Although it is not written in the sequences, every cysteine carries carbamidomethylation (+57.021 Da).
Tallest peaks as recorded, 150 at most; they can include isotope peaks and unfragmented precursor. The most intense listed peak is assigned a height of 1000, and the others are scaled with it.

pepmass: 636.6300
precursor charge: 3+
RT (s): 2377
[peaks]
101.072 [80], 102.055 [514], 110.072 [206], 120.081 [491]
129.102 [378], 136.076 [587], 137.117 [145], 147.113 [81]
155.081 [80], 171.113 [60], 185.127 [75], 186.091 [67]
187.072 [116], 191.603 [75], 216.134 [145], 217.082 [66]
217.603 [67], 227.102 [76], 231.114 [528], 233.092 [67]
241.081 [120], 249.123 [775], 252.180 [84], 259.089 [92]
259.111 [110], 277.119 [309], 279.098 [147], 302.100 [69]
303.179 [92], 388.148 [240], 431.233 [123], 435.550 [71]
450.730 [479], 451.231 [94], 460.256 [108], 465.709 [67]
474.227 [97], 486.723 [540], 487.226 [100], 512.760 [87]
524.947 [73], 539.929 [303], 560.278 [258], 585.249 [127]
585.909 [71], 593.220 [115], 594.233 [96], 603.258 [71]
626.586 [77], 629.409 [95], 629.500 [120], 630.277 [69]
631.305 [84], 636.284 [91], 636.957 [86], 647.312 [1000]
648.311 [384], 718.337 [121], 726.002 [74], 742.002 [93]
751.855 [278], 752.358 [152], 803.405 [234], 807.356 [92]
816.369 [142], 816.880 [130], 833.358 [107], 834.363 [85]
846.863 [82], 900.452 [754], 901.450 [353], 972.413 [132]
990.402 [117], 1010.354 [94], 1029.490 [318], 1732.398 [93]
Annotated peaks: 303.179 y2 +QR, 431.233 y3 +Q, 560.278 y4 +E, 647.312 y5 +S, 803.405 y7 +GV, 900.452 y8 +P, 450.730 y8++, 1029.490 y9 +Q(+0.98), 751.855 y13++, 816.369 y14++ +E, 277.119 b2 +EF, 630.277 y5-NH3, 259.111 b2-H2O, 388.148 b3-H2O, 990.402 b8-H2O, 102.055 a1, 249.123 a2, 155.081 internal PG, 216.134 internal SK, 217.082 internal ES, 227.102 internal Q(+0.98)P, 101.072 imm Q, 120.081 imm F, 451.231 y8++ isotope, 648.311 y5 isotope, 752.358 y13++ isotope, 901.450 y8 isotope
Candidate: EFEEESKQ(+0.98)PGVSEQQR (99%)
PTMs: deamidation on Q8 | Theoretical neutral mass: 1906.8545 Da | Precursor error: +7.2 ppm | Intensity explained: 54% | Cleavages seen: 9 of 15 | Measured neutral mass: 1906.868 Da | Order taken from the database: E1-F2, E4-K7, G10-V11, Q15-R16

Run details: The sample is from Homo sapiens. Sample conditions: material: formalin-fixed paraffin-embedded tumor tissue; clinical group: diffuse large B-cell lymphoma; mixed: patient tumor and super-SILAC cell line standard; extract: tryptic peptides, strong anion exchange fractionation. Protein digestion was performed with trypsin. Peptides were fragmented with HCD.